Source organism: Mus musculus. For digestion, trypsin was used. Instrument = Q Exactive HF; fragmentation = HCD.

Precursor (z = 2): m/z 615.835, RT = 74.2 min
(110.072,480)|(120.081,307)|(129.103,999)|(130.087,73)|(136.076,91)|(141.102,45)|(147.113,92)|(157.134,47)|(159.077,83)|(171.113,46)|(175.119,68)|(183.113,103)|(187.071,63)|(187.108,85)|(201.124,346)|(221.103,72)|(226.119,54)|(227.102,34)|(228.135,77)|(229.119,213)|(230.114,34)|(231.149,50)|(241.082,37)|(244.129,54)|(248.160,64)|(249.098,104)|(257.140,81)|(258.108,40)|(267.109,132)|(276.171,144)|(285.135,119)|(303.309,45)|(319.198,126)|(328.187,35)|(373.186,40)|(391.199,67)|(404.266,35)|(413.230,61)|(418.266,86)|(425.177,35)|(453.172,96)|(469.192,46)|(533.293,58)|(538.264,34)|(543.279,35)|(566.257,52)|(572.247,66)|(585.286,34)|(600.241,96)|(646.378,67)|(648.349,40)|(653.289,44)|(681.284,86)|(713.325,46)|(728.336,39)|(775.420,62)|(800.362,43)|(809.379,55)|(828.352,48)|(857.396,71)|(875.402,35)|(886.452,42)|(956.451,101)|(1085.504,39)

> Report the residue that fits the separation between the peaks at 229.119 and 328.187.
With a residue mass of 99.068, valine (V) matches the gap of 99.068.

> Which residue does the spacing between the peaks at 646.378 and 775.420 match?
Difference 129.042, in line with glutamate (E) (residue mass 129.043).

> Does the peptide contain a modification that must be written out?
Nope.

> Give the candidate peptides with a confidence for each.
LDVQELDVATK [0.99]

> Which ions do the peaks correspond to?
129.10 y1-H2O
130.09 y1-NH3
147.11 y1
201.12 a2
229.12 b2
248.16 y2
319.20 y3
328.19 b3
418.27 y4
533.29 y5
585.29 b5
646.38 y6
775.42 y7
886.45 y8-NH3